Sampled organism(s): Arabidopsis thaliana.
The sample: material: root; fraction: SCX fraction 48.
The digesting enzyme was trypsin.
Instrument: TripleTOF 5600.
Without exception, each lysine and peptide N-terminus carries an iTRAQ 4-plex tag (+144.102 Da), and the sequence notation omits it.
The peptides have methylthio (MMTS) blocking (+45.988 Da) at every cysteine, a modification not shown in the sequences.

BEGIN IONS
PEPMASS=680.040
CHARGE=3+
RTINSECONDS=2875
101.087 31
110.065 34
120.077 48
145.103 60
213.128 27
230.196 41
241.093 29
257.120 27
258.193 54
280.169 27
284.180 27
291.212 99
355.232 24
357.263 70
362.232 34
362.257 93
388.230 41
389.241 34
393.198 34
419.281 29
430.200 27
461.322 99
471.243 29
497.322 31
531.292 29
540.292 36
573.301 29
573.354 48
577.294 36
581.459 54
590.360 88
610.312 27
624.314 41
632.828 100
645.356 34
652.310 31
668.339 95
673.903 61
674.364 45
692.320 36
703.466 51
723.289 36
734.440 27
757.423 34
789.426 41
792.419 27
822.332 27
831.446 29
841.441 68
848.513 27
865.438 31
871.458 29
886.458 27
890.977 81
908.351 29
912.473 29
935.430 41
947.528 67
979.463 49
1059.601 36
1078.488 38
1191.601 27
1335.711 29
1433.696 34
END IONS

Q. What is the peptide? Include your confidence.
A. {"LVACDKDANALEVAK": 0.99}

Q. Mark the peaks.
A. 291.21 [y1]; 362.26 [y2]; 461.32 [y3]; 590.36 [y4]; 673.90 [y10++]; 841.44 [y13++]; 890.98 [y14++]; 258.19 [b1]; 357.26 [b2]; 577.29 [b4]; 692.32 [b5]; 632.83 [b9++]; 668.34 [b10++]; 624.31 [b9-NH3++]; 865.44 [b14-H2O++]; 230.20 [a1]; 674.36 [prec-NH3+++]; 388.23 [int(DK)]

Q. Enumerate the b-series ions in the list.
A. b1, b2, b4, b5, b9 and b10.

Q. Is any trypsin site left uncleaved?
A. 1 altogether: after K6.

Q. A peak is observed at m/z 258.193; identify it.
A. m/z 258.193 is b1: the first residue (L), charge 1+.

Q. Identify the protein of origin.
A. Kazal-like domain-containing protein (AXX17_At3g56280, A0A178V9P3), residues 158 to 172; it is shared, with other genes numbering 2.